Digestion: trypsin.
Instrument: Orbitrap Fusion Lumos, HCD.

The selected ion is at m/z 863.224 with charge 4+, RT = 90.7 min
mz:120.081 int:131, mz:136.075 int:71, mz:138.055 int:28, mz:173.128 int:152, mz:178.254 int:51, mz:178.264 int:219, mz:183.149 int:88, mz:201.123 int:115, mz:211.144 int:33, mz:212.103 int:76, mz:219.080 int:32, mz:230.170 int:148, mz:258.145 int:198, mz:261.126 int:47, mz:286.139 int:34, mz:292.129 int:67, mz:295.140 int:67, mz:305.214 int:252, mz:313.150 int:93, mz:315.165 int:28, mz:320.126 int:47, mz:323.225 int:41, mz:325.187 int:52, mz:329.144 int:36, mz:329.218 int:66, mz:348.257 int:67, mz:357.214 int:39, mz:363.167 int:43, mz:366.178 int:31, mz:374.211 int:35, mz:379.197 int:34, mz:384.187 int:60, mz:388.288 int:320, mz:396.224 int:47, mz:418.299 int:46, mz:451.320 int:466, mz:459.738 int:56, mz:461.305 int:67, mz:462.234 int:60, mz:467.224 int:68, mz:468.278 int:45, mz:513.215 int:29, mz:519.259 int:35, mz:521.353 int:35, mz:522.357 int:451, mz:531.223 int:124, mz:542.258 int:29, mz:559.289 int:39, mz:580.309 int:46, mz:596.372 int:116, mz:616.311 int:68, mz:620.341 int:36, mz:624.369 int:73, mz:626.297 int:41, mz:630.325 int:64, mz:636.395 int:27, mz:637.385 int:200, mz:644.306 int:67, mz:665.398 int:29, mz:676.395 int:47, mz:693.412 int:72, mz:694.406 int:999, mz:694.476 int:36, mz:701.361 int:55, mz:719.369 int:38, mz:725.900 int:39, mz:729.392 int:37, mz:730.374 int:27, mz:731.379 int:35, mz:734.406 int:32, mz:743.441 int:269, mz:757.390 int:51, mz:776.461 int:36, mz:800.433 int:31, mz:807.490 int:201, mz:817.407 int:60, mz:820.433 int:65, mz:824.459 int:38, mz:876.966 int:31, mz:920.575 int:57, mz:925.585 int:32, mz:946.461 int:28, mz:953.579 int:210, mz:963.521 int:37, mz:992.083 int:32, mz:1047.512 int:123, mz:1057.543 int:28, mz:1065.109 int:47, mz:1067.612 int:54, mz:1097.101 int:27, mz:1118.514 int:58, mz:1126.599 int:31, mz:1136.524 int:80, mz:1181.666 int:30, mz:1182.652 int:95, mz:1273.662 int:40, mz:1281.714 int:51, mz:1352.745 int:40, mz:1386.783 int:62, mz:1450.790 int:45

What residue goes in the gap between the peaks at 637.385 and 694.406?
The residue matching the gap of 57.021 is glycine (G), residue mass 57.021.

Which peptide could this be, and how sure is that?
SLGVGYAAVDNPIFYK[+304.2071]PNTAM[+15.9949]LLGDAK[+304.2071] (0.98)

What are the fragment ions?
y4 = 694.406 | y1 = 451.320 | y2 = 522.357 | internal FYK[+304.2071] = 743.441 | cleaved tag = 305.214 | internal PIFYK[+304.2071] = 953.579 | y5 = 807.490 | y3 = 637.385 | b3 = 258.145 | a2 = 173.128 | imm F = 120.081 | internal PNTAM[+15.9949] = 531.223 | b11 = 1047.512 | internal YK[+304.2071] = 596.372 | b2 = 201.123 | internal PNT = 313.150 | internal PI-28 = 183.149 | internal NP = 212.103 | imm Y = 136.075 | internal GYA = 292.129 | internal PNT-18 = 295.140 | internal PNTAM[+15.9949]L = 644.306 | a4 = 329.218 | b7-18 = 630.325 | y11-64 = 1386.783 | internal PNTA = 384.187 | y6 = 920.575 | b8-18 = 701.361 | y7 = 1067.612 | internal NPI = 325.187 | y4-18 = 676.395 | internal M[+15.9949]L = 261.126 | internal TAM[+15.9949] = 320.126 | b5-18 = 396.224 | y11 = 1450.790 | internal GYAA = 363.167 | b6-18 = 559.289 | y11^2+ = 725.900 | b4 = 357.214 | b8 = 719.369 | internal VDN = 329.144 | internal M[+15.9949]LL = 374.211 | internal AVD = 286.139 | internal PI = 211.144 | internal AM[+15.9949] = 219.080 | b9-18 = 800.433

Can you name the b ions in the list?
b2, b3, b4, b8 and b11.